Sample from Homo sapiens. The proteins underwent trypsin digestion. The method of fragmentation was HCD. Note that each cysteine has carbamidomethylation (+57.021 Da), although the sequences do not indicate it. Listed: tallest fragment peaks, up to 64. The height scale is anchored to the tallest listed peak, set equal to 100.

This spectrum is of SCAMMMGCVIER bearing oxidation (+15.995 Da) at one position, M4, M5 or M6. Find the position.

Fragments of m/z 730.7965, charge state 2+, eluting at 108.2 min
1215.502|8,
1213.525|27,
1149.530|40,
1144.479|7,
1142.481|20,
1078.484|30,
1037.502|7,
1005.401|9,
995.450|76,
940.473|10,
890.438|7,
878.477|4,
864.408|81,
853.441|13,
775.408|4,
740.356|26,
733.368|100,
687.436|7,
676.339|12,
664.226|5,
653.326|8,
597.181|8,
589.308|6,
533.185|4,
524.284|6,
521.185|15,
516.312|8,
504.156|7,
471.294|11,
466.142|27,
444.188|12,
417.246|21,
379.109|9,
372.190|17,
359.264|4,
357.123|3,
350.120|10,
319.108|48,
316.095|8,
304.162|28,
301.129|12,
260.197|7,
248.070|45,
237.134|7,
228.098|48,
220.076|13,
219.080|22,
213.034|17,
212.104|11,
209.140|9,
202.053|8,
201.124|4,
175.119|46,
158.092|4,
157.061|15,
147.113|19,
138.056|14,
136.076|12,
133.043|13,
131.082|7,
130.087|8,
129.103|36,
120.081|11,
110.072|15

The modification is placed on M4, which gives SCAM[Oxidation]MMGCVIER. The signal assigned to b4 at 466.142 and y8 at 995.450 is compatible with M4 and not with M5. The site that agrees with b4 at 466.142, y7 at 864.408 and y8 at 995.450 is M4 and not M6.

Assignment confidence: 0.99
Peak annotations: 175.12 (y1) | 304.16 (y2) | 417.25 (y3) | 516.31 (y4) | 676.34 (y5) | 733.37 (y6) | 864.41 (y7) | 995.45 (y8) | 1142.48 (y9) | 1213.53 (y10) | 248.07 (b2) | 319.11 (b3) | 466.14 (b4) | 597.18 (b5) | 158.09 (y1-NH3) | 1078.48 (y9-CH4SO) | 1149.53 (y10-CH4SO) | 533.19 (b5-CH4SO) | 664.23 (b6-CH4SO) | 220.08 (a2) | 219.08 (int. AM[Oxidation]) | 350.12 (int. AM[Oxidation]M) | 379.11 (int. CAM[Oxidation]) | 133.04 (imm(C(cam)))